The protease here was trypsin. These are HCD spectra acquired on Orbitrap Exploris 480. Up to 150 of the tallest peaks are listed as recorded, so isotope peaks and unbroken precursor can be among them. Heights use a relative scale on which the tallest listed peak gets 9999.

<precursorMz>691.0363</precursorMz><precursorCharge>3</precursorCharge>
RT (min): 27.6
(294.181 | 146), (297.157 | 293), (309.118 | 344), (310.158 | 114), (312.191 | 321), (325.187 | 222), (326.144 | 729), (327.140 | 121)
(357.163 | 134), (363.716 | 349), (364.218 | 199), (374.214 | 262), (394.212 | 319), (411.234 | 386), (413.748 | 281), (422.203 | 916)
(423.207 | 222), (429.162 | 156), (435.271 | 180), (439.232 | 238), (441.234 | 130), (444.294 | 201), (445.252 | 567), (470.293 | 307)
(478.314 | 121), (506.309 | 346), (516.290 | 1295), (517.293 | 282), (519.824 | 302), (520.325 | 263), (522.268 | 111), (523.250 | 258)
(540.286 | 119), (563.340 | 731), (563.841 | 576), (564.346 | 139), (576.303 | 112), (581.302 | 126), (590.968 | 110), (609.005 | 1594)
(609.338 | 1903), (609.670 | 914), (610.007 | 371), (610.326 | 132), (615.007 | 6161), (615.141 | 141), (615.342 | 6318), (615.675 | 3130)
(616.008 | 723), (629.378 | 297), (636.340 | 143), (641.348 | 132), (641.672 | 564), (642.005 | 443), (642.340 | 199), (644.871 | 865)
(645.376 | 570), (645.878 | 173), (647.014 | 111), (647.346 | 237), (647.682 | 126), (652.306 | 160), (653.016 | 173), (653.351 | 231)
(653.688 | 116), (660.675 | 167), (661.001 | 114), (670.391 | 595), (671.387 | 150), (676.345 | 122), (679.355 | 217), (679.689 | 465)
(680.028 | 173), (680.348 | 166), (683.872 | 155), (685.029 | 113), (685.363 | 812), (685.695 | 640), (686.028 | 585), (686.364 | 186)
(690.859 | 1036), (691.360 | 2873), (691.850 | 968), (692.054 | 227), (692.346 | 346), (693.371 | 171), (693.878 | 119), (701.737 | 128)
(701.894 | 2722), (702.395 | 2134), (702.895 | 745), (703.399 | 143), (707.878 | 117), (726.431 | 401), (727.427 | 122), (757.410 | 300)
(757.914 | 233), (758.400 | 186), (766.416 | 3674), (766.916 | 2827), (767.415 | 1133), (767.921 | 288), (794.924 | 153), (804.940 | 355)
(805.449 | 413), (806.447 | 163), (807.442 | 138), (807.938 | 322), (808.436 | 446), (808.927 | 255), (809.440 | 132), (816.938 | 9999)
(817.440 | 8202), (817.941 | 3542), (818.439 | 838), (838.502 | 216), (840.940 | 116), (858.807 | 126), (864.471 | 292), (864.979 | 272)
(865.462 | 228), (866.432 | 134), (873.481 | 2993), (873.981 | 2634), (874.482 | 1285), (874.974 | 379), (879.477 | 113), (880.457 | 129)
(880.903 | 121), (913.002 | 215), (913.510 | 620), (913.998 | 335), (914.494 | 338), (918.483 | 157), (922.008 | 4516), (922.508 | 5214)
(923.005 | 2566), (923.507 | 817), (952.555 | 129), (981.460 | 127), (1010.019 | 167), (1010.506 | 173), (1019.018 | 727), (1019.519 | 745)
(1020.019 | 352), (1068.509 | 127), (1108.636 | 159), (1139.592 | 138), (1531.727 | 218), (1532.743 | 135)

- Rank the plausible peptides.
  GGNPLTENYSVLRPEVLGR (firm, 99%)

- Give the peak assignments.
  294.181 → int. PLT-H2O
309.118 → b4-NH3
312.191 → int. PLT
325.187 → int. NPL
326.144 → b4
411.234 → a5
413.748 → y7^2+
422.203 → b5-NH3
423.207 → b5-NH3 isotope
439.232 → b5
441.234 → int. PLTE
444.294 → y4
470.293 → y8^2+
519.824 → y9^2+
520.325 → y9^2+ isotope
522.268 → b6-H2O
523.250 → b6-NH3
563.340 → y10^2+
563.841 → y10^2+ isotope
564.346 → y10^2+ 2nd isotope
615.007 → y16^3+
615.342 → y16^3+ isotope
615.675 → y16^3+ 2nd isotope
616.008 → y16^3+ 3rd isotope
644.871 → y11^2+
645.376 → y11^2+ isotope
645.878 → y11^2+ 2nd isotope
670.391 → y6
685.029 → parent-H2O^3+
685.363 → parent-NH3^3+
685.695 → parent-NH3^3+ isotope
686.028 → parent-NH3^3+ 2nd isotope
686.364 → parent-NH3^3+ 3rd isotope
701.894 → y12^2+
702.395 → y12^2+ isotope
702.895 → y12^2+ 2nd isotope
703.399 → y12^2+ 3rd isotope
757.410 → y13-H2O^2+
757.914 → y13-H2O^2+ isotope
766.416 → y13^2+
766.916 → y13^2+ isotope
767.415 → y13^2+ 2nd isotope
767.921 → y13^2+ 3rd isotope
807.938 → y14-H2O^2+
808.436 → y14-H2O^2+ isotope
816.938 → y14^2+
817.440 → y14^2+ isotope
817.941 → y14^2+ 2nd isotope
818.439 → y14^2+ 3rd isotope
864.471 → y15-H2O^2+
864.979 → y15-H2O^2+ isotope
873.481 → y15^2+
873.981 → y15^2+ isotope
874.482 → y15^2+ 2nd isotope
913.002 → y16-H2O^2+
922.008 → y16^2+
922.508 → y16^2+ isotope
923.005 → y16^2+ 2nd isotope
923.507 → y16^2+ 3rd isotope
Probable second peptide in the scan: LLAHAPLDTTPVHLEPESDPLAAAQR/4 at m/z 691.37, with y3 374.214, b4 435.271, y4 445.252, b5 506.309, y5 516.290, y6 629.378